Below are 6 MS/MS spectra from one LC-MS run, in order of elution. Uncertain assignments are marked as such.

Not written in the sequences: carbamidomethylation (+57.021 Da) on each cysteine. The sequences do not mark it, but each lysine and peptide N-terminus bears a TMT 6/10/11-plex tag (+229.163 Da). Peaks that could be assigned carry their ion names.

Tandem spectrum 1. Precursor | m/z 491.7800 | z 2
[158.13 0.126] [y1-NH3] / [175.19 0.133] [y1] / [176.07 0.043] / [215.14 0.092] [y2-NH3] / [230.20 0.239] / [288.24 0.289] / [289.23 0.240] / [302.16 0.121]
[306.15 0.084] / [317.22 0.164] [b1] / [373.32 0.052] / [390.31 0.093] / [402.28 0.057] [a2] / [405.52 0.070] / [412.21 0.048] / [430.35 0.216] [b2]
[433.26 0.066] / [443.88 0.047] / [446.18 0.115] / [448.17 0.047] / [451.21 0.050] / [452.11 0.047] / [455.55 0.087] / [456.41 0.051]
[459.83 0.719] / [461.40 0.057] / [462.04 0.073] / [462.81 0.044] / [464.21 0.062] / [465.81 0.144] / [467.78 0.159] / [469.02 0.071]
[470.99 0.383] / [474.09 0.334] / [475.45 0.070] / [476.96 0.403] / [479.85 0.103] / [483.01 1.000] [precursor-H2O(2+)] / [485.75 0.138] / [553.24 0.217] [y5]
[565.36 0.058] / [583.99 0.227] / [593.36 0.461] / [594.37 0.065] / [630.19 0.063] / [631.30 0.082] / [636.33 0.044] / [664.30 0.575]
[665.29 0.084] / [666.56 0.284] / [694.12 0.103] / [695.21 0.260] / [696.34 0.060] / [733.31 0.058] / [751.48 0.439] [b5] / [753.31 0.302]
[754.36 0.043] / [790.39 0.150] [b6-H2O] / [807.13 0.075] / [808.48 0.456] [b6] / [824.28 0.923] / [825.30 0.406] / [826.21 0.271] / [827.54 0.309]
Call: SLSAYGR
Confidence: likely, 65%
Other possibilities: something else, long shot, 35%

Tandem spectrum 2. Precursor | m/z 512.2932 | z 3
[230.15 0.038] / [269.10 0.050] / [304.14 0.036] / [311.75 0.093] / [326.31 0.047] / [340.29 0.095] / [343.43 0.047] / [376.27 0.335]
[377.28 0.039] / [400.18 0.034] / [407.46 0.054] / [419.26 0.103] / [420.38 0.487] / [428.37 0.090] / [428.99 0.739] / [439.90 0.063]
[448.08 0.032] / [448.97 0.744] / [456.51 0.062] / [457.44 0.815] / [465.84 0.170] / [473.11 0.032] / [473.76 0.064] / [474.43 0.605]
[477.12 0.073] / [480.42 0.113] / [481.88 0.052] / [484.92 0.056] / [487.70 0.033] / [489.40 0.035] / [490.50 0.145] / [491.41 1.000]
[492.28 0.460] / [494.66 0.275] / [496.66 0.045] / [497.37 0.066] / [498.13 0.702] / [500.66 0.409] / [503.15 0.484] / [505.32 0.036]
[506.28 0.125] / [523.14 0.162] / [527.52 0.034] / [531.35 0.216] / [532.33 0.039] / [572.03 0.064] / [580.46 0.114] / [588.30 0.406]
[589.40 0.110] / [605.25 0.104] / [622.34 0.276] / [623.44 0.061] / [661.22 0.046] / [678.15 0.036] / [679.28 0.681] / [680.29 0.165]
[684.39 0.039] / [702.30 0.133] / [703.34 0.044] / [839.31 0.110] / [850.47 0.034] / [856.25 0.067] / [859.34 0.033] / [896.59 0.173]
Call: unknown

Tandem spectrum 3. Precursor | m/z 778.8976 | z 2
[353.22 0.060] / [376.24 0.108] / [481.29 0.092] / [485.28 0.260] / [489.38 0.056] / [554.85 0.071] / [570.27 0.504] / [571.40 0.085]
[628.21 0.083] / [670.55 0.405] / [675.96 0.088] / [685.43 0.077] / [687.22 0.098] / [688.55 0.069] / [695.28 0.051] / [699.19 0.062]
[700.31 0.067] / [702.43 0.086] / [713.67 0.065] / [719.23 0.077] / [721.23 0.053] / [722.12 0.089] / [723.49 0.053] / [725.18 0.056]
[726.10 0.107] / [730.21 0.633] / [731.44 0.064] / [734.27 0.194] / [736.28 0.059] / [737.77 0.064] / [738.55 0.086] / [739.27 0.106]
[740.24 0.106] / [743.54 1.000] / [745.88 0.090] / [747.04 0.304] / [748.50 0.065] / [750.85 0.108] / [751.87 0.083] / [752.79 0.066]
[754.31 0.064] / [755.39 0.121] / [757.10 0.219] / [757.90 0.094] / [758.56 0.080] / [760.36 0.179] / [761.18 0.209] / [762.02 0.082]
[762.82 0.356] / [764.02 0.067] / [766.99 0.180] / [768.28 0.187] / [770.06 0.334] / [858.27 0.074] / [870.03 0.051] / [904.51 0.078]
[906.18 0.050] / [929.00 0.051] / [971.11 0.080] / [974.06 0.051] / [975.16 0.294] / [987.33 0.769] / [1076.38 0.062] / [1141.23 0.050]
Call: unknown

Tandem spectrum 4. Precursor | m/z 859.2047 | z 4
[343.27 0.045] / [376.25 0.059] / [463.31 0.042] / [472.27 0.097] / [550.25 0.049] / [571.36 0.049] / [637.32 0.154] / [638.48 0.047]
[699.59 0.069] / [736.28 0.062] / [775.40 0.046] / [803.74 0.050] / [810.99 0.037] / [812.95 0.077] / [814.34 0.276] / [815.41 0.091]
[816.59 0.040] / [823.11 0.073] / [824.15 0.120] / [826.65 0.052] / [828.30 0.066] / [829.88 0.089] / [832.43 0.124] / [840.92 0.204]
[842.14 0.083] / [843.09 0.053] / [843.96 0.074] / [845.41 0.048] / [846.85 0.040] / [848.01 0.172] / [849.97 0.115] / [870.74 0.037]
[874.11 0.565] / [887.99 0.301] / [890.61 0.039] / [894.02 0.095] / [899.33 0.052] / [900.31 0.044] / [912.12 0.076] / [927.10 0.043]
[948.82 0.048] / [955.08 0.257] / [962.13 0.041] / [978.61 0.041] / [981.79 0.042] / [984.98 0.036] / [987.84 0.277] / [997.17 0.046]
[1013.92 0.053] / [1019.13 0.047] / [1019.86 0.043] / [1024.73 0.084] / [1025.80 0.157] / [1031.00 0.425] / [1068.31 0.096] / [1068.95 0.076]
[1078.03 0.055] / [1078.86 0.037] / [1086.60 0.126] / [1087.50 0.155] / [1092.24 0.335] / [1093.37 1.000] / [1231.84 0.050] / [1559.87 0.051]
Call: not identified

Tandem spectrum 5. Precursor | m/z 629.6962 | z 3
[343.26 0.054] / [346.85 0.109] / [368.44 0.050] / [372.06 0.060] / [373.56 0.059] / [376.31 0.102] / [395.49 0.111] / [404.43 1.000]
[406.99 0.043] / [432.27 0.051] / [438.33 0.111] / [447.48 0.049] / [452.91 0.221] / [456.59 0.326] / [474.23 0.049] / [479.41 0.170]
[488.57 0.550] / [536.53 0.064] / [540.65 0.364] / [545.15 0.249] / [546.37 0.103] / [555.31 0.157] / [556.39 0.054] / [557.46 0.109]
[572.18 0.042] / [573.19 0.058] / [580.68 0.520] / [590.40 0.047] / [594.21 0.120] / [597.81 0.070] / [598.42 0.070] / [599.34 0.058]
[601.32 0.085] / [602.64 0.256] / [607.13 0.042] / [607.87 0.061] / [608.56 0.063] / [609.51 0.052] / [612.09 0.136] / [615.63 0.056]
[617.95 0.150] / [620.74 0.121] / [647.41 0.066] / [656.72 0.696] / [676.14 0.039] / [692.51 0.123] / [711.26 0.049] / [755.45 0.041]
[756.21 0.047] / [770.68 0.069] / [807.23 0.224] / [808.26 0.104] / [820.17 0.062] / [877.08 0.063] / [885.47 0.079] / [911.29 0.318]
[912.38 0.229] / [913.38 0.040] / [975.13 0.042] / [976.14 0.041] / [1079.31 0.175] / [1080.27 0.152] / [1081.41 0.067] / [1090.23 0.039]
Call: not identified

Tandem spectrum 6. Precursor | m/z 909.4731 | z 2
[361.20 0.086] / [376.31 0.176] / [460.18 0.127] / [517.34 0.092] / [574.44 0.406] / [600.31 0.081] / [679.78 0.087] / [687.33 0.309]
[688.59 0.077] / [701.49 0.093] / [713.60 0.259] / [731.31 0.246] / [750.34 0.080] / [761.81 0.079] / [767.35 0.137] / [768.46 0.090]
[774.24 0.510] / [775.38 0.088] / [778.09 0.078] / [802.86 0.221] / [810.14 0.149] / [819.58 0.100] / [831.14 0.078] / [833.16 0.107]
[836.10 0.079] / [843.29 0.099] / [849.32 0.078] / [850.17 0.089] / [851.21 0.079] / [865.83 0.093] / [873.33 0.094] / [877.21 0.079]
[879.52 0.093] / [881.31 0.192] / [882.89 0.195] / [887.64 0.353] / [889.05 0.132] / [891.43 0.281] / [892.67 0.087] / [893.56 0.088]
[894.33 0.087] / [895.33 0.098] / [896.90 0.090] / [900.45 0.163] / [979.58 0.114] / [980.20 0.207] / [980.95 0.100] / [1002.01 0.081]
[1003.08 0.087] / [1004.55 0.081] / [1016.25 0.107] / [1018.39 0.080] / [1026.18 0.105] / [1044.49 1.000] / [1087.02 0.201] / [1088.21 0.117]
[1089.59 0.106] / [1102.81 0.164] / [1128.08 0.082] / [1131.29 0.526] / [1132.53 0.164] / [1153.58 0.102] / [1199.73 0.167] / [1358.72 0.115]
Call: none found

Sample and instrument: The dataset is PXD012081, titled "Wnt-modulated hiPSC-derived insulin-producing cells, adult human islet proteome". The biological source of the sample is Homo sapiens. Conditions of this sample: run type: fraction series; material: hiPSC-derived pancreatic endocrine cells and adult pancreatic islets (mixed in TMT pool); extract: basic pH reversed-phase peptide fraction. enzyme=trypsin. Acquisition details: instrument Orbitrap Fusion, fragmentation CID. Fragment tolerance: 0.5 m/z.